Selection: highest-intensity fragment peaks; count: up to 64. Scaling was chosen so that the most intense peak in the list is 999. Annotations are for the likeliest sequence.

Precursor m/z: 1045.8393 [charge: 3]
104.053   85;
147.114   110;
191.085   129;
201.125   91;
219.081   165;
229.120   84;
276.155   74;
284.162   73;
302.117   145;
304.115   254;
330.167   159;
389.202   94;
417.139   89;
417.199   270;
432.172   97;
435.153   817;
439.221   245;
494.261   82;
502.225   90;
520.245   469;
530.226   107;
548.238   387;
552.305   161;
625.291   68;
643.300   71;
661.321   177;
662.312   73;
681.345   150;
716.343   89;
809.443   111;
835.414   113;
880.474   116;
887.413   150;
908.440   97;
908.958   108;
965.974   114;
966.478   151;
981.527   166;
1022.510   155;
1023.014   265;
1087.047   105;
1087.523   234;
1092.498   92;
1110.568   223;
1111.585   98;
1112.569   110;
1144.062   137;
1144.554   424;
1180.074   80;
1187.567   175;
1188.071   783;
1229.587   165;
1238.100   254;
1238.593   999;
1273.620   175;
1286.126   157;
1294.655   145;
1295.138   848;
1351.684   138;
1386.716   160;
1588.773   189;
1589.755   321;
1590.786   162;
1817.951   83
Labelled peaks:
y1 147.114
y2 276.155
y3 439.221
y4 552.305
y5 681.345
y6 809.443
y7 880.474
y8 981.527
y9 1110.568
y10 1273.620
y11 1386.716
y13 1588.773
y15(2+) 908.440
y16(2+) 965.974
y17(2+) 1022.510
y18(2+) 1087.047
y19(2+) 1144.062
y20(2+) 1187.567
y21(2+) 1238.100
y22(2+) 1294.655
b2 219.081
b4 435.153
b5 548.238
b6 661.321
b10 1092.498
y21-17(2+) 1229.587
y22-17(2+) 1286.126
b3-18 302.117
b4-18 417.139
b5-18 530.226
b6-18 643.300
a2 191.085
a5 520.245
int IS 201.125
int DI 229.120
int STD 304.115
int TDI 330.167
int STDI 417.199
int TSNE 432.172
imm(M) 104.053
y16(2+) iso1 966.478
y17(2+) iso1 1023.014
Sequence: MSTDILTSNELDNISDLYETAKELYEK, probability 0.99
Elemental formula: C135H215N31O52S; Calculated monoisotopic mass: 3134.4853 Da; Precursor mass error: +3.4 ppm; Cleavages seen: 22 of 26; Protein's organism: Cellulophaga lytica

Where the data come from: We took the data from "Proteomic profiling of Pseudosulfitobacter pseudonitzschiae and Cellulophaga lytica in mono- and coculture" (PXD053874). The study covers Cellulophaga lytica and Pseudosulfitobacter pseudonitzschiae. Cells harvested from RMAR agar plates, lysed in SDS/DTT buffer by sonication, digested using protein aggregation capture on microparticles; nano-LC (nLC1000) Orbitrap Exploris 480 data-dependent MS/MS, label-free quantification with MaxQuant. The sample: material: cells from agar colonies; medium: RMAR agar (1.2% agar). Digested with trypsin. Instrument: Orbitrap Exploris 480 (fragmentation by HCD).